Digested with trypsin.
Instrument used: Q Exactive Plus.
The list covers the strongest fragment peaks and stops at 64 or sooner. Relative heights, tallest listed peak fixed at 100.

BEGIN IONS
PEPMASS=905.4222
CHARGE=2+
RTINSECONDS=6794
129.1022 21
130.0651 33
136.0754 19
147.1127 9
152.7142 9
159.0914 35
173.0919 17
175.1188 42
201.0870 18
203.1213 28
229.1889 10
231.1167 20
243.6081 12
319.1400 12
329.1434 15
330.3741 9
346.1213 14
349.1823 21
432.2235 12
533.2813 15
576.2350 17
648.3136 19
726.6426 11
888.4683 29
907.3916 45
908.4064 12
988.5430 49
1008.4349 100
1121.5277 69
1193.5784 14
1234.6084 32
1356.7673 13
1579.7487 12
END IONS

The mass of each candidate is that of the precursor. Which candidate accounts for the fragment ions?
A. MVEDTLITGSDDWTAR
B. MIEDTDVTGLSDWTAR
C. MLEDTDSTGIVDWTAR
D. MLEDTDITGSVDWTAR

A - MVEDTLITGSDDWTAR.

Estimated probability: 99%
Fragment assignments:
| m/z | ion |
|---|---|
| 1008.43 | y9 |
| 1121.53 | y10 |
| 907.39 | y8 |
| 175.12 | y1 |
| 159.09 | imm W |
| 1234.61 | y11 |
| 203.12 | a2 |
| 231.12 | b2 |
| 648.31 | y5 |
| 576.24 | b5 |
| 173.09 | internal TA |
| 533.28 | y4 |
| 1579.75 | y14 |